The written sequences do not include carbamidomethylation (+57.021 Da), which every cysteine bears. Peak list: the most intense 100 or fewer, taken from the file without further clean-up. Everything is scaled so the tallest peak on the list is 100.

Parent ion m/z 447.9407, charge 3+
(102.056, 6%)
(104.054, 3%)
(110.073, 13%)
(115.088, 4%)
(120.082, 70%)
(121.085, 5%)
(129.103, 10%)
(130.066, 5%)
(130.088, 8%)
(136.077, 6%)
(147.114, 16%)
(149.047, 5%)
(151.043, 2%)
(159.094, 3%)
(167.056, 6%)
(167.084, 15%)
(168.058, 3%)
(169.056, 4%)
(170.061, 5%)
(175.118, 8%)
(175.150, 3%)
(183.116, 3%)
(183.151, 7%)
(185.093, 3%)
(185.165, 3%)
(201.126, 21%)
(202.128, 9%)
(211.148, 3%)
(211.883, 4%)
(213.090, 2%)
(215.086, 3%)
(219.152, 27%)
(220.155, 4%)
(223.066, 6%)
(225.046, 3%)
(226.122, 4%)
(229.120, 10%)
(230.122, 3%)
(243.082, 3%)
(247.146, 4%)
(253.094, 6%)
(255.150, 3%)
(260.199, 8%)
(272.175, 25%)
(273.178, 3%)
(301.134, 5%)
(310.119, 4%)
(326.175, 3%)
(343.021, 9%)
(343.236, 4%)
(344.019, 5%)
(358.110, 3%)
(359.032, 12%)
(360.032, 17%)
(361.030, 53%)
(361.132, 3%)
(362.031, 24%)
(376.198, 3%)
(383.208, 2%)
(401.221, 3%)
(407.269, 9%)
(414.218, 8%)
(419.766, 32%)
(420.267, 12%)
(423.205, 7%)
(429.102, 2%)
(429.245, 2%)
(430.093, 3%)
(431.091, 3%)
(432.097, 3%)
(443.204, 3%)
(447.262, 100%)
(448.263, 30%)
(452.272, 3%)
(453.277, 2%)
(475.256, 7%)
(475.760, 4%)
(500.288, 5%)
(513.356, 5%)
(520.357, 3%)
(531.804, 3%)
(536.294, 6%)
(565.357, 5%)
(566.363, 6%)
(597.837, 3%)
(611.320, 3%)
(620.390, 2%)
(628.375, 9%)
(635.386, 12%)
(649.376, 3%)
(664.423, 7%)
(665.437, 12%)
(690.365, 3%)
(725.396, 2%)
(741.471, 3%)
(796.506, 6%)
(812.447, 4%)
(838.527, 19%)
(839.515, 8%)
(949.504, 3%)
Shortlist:
* FVSGLPLDIKPR | confident, 99%
Mods: none; Molecular formula: C63H104N16O16; Explained intensity: 25%; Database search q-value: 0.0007; Protein match: RNA-binding protein with multiple splicing (RBPMS, Q93062); Location: 27-38; Protein's organism: Homo sapiens; Measured neutral mass: 1340.800 Da; Order taken from the database: F1-V2, S3-L5, L7-D8, I9-K10
Annotated peaks: 120.08 = F immonium; 121.09 = F immonium+i; 175.12 = y1; 219.15 = a2; 220.16 = a2+i; 247.15 = b2; 255.15 = y2-NH3; 272.18 = y2; 273.18 = y2+i; 326.18 = PLD internal; 419.77 = y7(2+); 420.27 = y7(2+)+i; 513.36 = y4; 741.47 = y6; 838.53 = y7

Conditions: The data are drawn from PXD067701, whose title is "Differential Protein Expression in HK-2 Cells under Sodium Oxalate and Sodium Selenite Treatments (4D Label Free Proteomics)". Source species: Homo sapiens. Experimental condition: strain: HK-2; material: cells. Enzymatic digestion was performed using trypsin. The peptide ions were fragmented by HCD; the mass spectrometer was Q Exactive.